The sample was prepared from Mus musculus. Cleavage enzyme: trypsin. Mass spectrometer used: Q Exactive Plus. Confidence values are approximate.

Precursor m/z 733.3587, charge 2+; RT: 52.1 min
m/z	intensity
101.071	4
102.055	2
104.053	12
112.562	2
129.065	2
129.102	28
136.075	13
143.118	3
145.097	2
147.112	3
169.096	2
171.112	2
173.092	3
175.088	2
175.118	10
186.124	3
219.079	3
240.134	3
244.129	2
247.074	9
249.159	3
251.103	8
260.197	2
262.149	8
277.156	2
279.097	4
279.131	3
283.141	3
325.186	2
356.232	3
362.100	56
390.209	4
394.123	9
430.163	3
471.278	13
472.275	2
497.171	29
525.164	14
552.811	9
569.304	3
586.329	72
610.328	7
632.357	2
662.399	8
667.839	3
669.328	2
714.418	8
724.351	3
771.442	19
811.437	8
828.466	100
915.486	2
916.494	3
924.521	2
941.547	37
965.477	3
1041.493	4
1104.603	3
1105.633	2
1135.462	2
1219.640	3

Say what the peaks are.
ion	m/z
imm. Q	101.071
imm. M	104.053
imm. Y	136.075
internal LG-CO	143.118
internal LG	171.112
y1	175.118
internal GK	186.124
a2	219.079
b2	247.074
internal YL-CO	249.159
internal DY-CO	251.103
y2	262.149
internal YL	277.156
internal DY	279.097
internal PVQ	325.186
b3	362.100
y3	390.209
internal DDY	394.123
y9 2+	471.278
a4	497.171
b4	525.164
y10 2+	552.811
y5-NH3	569.304
y5	586.329
y11 2+	610.328
y12 2+	667.839
y6	714.418
parent-H2O 2+	724.351
y7	771.442
y8-NH3	811.437
y8	828.466
y9-NH3	924.521
y9	941.547
y10	1104.603
y11	1219.640

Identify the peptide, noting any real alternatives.
MDDYLGGKPVQSR
Estimated confidence: 0.99

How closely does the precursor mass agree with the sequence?
From the calculated m/z, 733.3588, an error of -0.2 ppm follows.

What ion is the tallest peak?
The m/z 828.466 peak is y8, meaning the last 8 residues (GGKPVQSR), charge 1+.

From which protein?
Scinderin (Scin, Q60604), residues 85 to 97.